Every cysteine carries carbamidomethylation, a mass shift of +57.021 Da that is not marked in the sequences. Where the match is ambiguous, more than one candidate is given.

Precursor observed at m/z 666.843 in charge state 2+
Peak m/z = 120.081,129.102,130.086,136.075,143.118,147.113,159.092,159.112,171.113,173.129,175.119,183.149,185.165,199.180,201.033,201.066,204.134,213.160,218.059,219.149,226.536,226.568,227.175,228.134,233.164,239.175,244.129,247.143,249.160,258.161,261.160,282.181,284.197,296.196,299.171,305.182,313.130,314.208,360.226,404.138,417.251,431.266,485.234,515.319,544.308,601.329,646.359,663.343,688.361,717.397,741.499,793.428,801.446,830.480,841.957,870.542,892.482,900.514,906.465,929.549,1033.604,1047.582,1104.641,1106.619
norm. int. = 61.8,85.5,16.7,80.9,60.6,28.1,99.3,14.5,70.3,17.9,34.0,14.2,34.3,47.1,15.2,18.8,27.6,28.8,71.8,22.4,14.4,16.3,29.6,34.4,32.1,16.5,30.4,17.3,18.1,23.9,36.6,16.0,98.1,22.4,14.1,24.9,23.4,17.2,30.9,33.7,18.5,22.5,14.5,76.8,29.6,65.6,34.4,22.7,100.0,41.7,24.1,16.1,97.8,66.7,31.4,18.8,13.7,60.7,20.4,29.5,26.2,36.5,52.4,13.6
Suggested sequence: GCWVLAMPIASK
Confidence: confident
Chemical formula: C60H97N15O15S2
Calculated mass: 1331.6730 Da
Protein match: Carbohydrate ABC transporter substrate-binding protein, CUT1 family (Ferpe_1239, H9UCT4)
Taxon: Fervidobacterium pennivorans
Residues the ladder does not order: G1-C2, P8-I9, A10-S11
Fragment annotation: y(1) (147.113), y(3) (305.182), y(5) (515.319), y(6) (646.359), y(7) (717.397), y(8) (830.480), y(9) (929.549), b(2) (218.059), b(3) (404.138), y(1)-H2O (129.102), y(1)-NH3 (130.086), int PIA (282.181), int VLA (284.197), imm W (159.092)

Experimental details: Sample: Fervidobacterium pennivorans DSM 9078. Sample details: strain: DSM 9078; genome: CP003260. The digest was prepared with trypsin. For these measurements the instrument was Orbitrap Exploris 480.